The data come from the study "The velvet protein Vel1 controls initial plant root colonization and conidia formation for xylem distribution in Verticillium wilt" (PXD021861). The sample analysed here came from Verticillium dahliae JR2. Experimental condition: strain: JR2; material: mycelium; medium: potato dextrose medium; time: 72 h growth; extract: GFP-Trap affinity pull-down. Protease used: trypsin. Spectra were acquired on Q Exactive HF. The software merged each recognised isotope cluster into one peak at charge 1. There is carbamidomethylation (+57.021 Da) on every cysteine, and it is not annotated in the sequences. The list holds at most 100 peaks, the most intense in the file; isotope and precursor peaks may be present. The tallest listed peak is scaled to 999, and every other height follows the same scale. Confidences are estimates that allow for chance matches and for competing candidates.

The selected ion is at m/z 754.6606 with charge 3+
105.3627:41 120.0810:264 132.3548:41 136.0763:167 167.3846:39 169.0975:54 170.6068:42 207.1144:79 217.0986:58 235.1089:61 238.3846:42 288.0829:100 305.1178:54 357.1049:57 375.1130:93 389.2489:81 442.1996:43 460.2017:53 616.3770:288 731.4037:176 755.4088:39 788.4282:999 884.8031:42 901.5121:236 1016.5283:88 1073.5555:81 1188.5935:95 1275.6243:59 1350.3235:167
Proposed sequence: GQEDDDWDDLGDVATQRGNR
ID confidence: toss-up
Other contenders: none in contention
Neutral mass: 2260.960 Da
Labelled peaks:
901.5121	y(8)
731.4037	y(6)
1016.5283	y(9)
1073.5555	y(10)